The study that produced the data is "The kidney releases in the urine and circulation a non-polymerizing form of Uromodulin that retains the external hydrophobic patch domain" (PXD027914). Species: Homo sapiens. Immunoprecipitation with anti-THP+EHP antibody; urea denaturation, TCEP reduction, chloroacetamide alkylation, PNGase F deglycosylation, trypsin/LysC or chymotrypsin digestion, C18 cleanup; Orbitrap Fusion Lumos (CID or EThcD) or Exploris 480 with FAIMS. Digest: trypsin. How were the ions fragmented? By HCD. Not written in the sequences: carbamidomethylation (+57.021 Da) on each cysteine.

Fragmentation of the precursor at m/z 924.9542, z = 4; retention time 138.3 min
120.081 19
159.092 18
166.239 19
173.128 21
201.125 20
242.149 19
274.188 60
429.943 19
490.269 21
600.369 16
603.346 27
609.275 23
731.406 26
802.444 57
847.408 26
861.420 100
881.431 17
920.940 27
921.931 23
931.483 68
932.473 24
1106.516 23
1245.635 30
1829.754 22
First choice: SLEDTKNRYCGQLQM(ox)IQEQISNLEAQITDVR (90%)
Chemical formula: C153H254N46O56S2 | Monoisotopic mass: 3695.7883 Da | Error: -0.2 ppm | Explained intensity: 52% | Cleavages seen: 9 of 30 | Protein match: Keratin, type I cytoskeletal 9 (KRT9, P35527) | Species: Homo sapiens | Order not fixed by the main ion series: S1-L2, E3-Q14, M15-I20, S21-L23, T28-D29, V30-R31
Assignments: y2 at 274.188, y4 at 490.269, y5 at 603.346, y6 at 731.406, y7 at 802.444, y8 at 931.483, y11 at 1245.635, b2 at 201.125, b14^2 at 847.408, a2 at 173.128, int(QL) at 242.149